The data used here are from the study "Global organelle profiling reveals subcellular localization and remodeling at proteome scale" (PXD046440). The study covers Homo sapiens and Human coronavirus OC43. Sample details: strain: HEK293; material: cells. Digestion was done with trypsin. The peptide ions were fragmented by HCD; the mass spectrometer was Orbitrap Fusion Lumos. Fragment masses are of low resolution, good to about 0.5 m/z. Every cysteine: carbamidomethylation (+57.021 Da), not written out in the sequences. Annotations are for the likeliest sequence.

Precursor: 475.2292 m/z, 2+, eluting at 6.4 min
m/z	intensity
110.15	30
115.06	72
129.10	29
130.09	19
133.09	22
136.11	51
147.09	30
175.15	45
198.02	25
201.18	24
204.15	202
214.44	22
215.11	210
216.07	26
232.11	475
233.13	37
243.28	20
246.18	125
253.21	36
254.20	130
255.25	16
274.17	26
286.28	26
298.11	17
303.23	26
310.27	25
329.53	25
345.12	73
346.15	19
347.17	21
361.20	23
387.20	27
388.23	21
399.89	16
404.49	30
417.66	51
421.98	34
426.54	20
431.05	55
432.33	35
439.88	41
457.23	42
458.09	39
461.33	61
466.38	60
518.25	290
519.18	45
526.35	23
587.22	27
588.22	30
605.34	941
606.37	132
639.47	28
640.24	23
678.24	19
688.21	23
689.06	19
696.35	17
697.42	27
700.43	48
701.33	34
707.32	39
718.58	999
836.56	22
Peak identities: y1 = 175.15 | a2 = 204.15 | b2-NH3 = 215.11 | b2 = 232.11 | y2-NH3 = 286.28 | y2 = 303.23 | b3 = 345.12 | y3-NH3 = 387.20 | b4 = 432.33 | y4 = 461.33 | y5 = 518.25 | y5 M+1 = 519.18 | y6 = 605.34 | y6 M+1 = 606.37 | y7-H2O = 700.43 | y7 = 718.58
Hits:
1. ACLSGGTQR (99%)
Formula: C36H64N14O14S | Calculated monoisotopic mass: 948.4447 Da | Mass error: -0.9 ppm | Share of listed intensity explained: 69% | Cleavages seen: 6 of 8 | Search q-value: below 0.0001 | Protein match: Man(5)GlcNAc(2)-PP-dolichol translocation protein RFT1 (RFT1, Q96AA3) | Residues: 69-77 | Protein's organism: Homo sapiens | Neutral mass: 948.444 Da | Order not shown by the fragments: A1-C2, G6-T7